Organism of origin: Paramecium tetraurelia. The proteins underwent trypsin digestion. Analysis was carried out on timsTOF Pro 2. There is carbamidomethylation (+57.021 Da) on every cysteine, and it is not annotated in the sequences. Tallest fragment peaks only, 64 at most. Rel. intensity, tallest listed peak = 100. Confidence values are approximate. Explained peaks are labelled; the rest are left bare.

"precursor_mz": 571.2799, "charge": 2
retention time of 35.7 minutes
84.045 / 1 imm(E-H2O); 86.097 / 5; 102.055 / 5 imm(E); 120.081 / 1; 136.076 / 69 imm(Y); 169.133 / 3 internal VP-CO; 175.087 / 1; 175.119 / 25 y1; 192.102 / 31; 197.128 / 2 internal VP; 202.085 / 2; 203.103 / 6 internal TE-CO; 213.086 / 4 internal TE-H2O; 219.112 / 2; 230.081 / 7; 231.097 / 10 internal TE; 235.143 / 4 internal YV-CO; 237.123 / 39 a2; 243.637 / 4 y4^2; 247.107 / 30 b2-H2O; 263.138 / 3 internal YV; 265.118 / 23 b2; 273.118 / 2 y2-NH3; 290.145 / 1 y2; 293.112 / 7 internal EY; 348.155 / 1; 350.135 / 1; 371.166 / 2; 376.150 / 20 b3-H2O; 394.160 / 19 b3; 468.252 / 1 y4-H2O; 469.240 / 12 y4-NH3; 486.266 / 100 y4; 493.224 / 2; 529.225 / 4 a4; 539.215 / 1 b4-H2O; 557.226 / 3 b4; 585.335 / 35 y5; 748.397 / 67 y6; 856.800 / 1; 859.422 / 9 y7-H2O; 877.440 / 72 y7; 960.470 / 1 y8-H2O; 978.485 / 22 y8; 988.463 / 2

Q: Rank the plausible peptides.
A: {"YTEYVPVDR": "very high, 99%"}

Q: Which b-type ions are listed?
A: b2, b3 and b4.

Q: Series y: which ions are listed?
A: y1, y2, y4, y5, y6, y7 and y8.